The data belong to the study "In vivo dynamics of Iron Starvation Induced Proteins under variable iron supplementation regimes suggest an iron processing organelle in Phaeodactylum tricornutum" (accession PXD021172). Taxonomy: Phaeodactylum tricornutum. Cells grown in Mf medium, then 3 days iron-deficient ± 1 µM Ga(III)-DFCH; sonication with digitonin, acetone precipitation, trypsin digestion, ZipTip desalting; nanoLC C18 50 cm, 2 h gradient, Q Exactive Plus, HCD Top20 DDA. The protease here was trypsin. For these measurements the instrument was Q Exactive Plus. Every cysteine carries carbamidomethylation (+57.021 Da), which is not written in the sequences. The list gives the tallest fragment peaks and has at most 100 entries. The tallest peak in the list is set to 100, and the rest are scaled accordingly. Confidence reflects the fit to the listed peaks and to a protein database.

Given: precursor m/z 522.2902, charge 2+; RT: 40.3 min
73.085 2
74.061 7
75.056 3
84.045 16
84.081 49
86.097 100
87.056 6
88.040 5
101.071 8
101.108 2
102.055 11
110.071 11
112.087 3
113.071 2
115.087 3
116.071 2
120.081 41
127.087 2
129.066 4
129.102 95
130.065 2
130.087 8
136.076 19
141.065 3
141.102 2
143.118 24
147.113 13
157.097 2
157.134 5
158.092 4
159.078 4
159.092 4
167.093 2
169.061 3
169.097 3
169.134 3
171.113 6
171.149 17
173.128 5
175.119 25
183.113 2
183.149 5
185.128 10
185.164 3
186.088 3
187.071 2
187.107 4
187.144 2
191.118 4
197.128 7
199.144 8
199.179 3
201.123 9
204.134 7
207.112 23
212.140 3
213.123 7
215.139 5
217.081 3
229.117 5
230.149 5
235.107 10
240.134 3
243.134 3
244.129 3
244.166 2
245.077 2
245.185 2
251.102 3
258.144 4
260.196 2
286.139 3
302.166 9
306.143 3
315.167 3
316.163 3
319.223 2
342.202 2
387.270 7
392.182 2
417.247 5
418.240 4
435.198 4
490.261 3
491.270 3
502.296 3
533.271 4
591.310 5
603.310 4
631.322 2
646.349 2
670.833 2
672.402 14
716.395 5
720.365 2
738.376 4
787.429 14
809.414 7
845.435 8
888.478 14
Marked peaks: y1 (175.119) | y3 (417.247) | y5 (603.310) | y6 (716.395) | y7 (845.435) | b2 (199.144) | y1-NH3 (158.092) | a2 (171.149) | int. VEL (342.202) | imm(E-H2O) (84.045) | imm(L/I) (86.097) | imm(D) (88.040) | imm(E) (102.055) | imm(R-NH3) (112.087)
Possible identities:
1) VVELADIER	99%
PTMs: none | Chemical formula: C45H78N12O16 | Mass error: -0.0 ppm | Intensity explained: 26% | Backbone bonds with an ion: 5 of 8 | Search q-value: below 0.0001 | Protein's organism: Phaeodactylum tricornutum | Precursor neutral mass: 1042.566 Da